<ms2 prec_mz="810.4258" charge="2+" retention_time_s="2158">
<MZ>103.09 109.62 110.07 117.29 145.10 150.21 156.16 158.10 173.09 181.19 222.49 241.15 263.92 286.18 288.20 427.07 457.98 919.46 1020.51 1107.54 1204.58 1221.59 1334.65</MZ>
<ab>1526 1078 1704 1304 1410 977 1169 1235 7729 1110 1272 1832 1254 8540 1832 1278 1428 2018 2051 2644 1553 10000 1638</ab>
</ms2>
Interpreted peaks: {"y8": 919.46, "y9 +T": 1020.51, "y10 +S": 1107.54, "y11 +N": 1221.59, "b2 +TA": 173.09, "b3 +L": 286.18, "y11-NH3": 1204.58, "a2": 145.10}
Best hit: TALINSTGEEVAMRK
How sure: 0.90
Formula: C67H118N20O24S
Calculated mass: 1618.8349 Da
Backbone bonds with an ion: 6 of 14
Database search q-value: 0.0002
From protein: Prelamin-A/C (LMNA, P02545)
Position in protein: 528-542
Protein's organism: Homo sapiens
Residues the ladder does not order: T1-A2, G8-K15

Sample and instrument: Species of origin: Homo sapiens. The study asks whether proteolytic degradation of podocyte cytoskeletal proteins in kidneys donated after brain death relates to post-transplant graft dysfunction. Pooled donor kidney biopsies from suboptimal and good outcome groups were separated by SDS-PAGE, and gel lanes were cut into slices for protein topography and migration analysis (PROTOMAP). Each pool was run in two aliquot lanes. Proteins were subjected to digestion with trypsin. Acquisition instrument: Q Exactive HF.